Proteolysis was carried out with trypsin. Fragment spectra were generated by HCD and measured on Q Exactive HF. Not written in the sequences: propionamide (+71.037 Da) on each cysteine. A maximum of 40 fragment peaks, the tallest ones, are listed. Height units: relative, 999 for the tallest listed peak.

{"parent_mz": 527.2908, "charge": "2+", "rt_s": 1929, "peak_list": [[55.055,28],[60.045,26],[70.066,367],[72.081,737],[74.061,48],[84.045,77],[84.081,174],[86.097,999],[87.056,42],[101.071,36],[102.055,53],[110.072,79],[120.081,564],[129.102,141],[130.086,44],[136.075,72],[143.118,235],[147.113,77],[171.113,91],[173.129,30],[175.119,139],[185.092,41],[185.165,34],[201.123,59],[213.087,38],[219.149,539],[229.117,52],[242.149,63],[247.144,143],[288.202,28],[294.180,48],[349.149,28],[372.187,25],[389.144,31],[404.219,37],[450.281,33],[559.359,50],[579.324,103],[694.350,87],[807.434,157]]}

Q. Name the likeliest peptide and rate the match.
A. FVIDM[Oxidation]ATLK 0.90

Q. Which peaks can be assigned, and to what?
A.
72.08  imm(V)
74.06  imm(T)
84.08  imm(K-NH3)
86.10  imm(L/I)
120.08  imm(F)
129.10  y1-H2O
130.09  y1-NH3
147.11  y1
219.15  a2
247.14  b2
404.22  y7^2+
579.32  y5
694.35  y6
807.43  y7

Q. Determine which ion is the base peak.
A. Assignment for m/z 86.097: imm(L/I), i.e. the immonium ion of leucine or isoleucine.

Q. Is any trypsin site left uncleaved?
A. It has none.

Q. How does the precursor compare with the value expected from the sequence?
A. The theoretical m/z is 527.2861, which gives an error of +8.9 ppm.

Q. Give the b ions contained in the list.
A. b2.